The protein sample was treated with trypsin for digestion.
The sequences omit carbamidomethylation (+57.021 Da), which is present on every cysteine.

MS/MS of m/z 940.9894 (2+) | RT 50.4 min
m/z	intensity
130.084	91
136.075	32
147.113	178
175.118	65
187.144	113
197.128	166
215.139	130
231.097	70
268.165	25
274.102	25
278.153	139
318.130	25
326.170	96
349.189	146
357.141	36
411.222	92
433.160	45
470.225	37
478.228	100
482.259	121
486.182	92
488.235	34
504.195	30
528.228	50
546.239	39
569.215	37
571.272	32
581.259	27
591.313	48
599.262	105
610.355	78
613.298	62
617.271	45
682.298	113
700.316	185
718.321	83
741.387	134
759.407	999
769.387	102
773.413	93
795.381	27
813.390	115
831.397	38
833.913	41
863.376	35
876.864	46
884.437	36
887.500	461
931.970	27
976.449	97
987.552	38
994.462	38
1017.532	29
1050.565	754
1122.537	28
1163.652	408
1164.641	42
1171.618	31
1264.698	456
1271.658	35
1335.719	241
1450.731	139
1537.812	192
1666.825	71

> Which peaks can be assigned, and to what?
147.113 y1 +K; 278.153 y2 +M; 349.189 y3 +A; 478.228 y4 +E; 591.313 y5 +L; 759.407 y7 +PA; 887.500 y8 +K; 1050.565 y9 +Y; 1163.652 y10 +L; 1264.698 y11 +T; 1335.719 y12 +A; 1450.731 y13 +D; 1537.812 y14 +S; 769.387 y14^2; 1666.825 y15 +E; 833.913 y15^2; 884.437 y16^2 +T; 215.139 b2 +LT; 546.239 b5 +ESD; 617.271 b6 +A; 718.321 b7 +T; 831.397 b8 +L; 994.462 b9 +Y; 130.084 y1-17; 741.387 y7-18; 197.128 b2-18; 326.170 b3-18; 528.228 b5-18; 599.262 b6-18; 700.316 b7-18; 813.390 b8-18; 976.449 b9-18; 187.144 a2; 931.970 precursor-18^2; 231.097 internal TE; 274.102 internal SDA; 318.130 internal TES; 411.222 internal PALE; 482.259 internal PALEA; 613.298 internal PALEAM; 136.075 immonium Y

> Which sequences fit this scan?
LTESDATLYKPALEAMK
Probability correct: 0.99

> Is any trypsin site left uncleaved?
Zero.